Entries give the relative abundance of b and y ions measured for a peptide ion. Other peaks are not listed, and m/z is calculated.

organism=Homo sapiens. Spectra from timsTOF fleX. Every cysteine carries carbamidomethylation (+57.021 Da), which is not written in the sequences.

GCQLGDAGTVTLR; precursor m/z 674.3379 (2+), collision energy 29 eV
m/z 346.118 (I 34) b(3)
m/z 389.251 (I 58) y(3)
m/z 459.202 (I 55) b(4)
m/z 488.319 (I 67) y(4)
m/z 516.224 (I 47) b(5)
m/z 589.367 (I 45) y(5)
m/z 631.250 (I 30) b(6)
m/z 646.388 (I 64) y(6)
m/z 702.288 (I 26) b(7)
m/z 717.425 (I 35) y(7)
m/z 832.452 (I 35) y(8)
m/z 889.474 (I 100) y(9)
m/z 1002.558 (I 59) y(10)
m/z 1130.616 (I 27) y(11)

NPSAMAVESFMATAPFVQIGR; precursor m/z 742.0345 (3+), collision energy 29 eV
m/z 232.140 (I 27) y(2)
m/z 408.740 (I 29) y(7)^2
m/z 444.259 (I 37) y(8)^2
m/z 494.782 (I 20) y(9)^2
m/z 530.301 (I 20) y(10)^2
m/z 572.250 (I 13) b(6)
m/z 572.352 (I 23) y(5)
m/z 671.318 (I 21) b(7)
m/z 712.871 (I 27) y(13)^2
m/z 719.420 (I 24) y(6)
m/z 800.361 (I 15) b(8)
m/z 816.473 (I 100) y(7)
m/z 887.393 (I 31) b(9)
m/z 887.510 (I 35) y(8)
m/z 988.557 (I 24) y(9)
m/z 1034.461 (I 15) b(10)
m/z 1059.595 (I 30) y(10)
m/z 1165.502 (I 24) b(11)
m/z 1190.635 (I 8) y(11)
m/z 1408.624 (I 15) b(14)

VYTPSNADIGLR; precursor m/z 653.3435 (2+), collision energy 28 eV
m/z 263.139 (I 55) b(2)
m/z 364.187 (I 45) b(3)
m/z 458.309 (I 100) y(4)
m/z 548.271 (I 64) b(5)
m/z 573.336 (I 38) y(5)
m/z 644.373 (I 46) y(6)
m/z 733.352 (I 28) b(7)
m/z 758.416 (I 56) y(7)
m/z 845.448 (I 33) y(8)
m/z 942.500 (I 60) y(9)
m/z 1043.548 (I 8) y(10)

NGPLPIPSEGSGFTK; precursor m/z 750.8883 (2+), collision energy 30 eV
m/z 248.160 (I 34) y(2)
m/z 269.124 (I 34) b(3)
m/z 382.208 (I 63) b(4)
m/z 452.250 (I 17) y(4)
m/z 479.261 (I 27) b(5)
m/z 539.282 (I 23) y(5)
m/z 592.345 (I 100) b(6)
m/z 596.304 (I 16) y(6)
m/z 725.346 (I 15) y(7)
m/z 812.378 (I 20) y(8)
m/z 905.473 (I 20) b(9)
m/z 909.431 (I 61) y(9)
m/z 1022.515 (I 29) y(10)
m/z 1049.526 (I 32) b(11)
m/z 1106.548 (I 14) b(12)
m/z 1119.568 (I 22) y(11)
m/z 1253.616 (I 19) b(13)
m/z 1329.705 (I 18) y(13)

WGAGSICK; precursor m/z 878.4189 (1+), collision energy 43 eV
m/z 372.167 (I 57) b(4)
m/z 420.228 (I 89) y(3)
m/z 459.199 (I 65) b(5)
m/z 564.281 (I 28) y(5)
m/z 692.340 (I 100) y(7)
m/z 732.313 (I 73) b(7)

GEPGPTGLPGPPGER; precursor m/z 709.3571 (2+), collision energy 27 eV
m/z 438.198 (I 34) b(5)
m/z 539.246 (I 32) b(6)
m/z 612.310 (I 27) y(6)
m/z 709.352 (I 100) b(8)
m/z 709.363 (I 94) y(7)
m/z 879.468 (I 15) y(9)
m/z 1077.569 (I 22) y(11)
m/z 1134.590 (I 5) y(12)
m/z 1231.643 (I 17) y(13)

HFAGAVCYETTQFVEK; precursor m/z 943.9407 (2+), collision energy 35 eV
m/z 285.135 (I 100) b(2)
m/z 356.172 (I 41) b(3)
m/z 522.292 (I 88) y(4)
m/z 583.299 (I 97) b(6)
m/z 852.446 (I 68) y(7)
m/z 1144.552 (I 29) y(9)
m/z 1602.747 (I 35) y(14)

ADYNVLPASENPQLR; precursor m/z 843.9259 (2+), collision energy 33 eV
m/z 350.135 (I 37) b(3)
m/z 464.178 (I 44) b(4)
m/z 513.314 (I 69) y(4)
m/z 563.246 (I 59) b(5)
m/z 627.357 (I 39) y(5)
m/z 676.330 (I 100) b(6)
m/z 756.400 (I 32) y(6)
m/z 843.432 (I 71) y(7)
m/z 844.420 (I 46) b(8)
m/z 914.469 (I 16) y(8)
m/z 931.452 (I 23) b(9)
m/z 1011.522 (I 75) y(9)
m/z 1124.606 (I 40) y(10)
m/z 1174.537 (I 40) b(11)
m/z 1223.674 (I 14) y(11)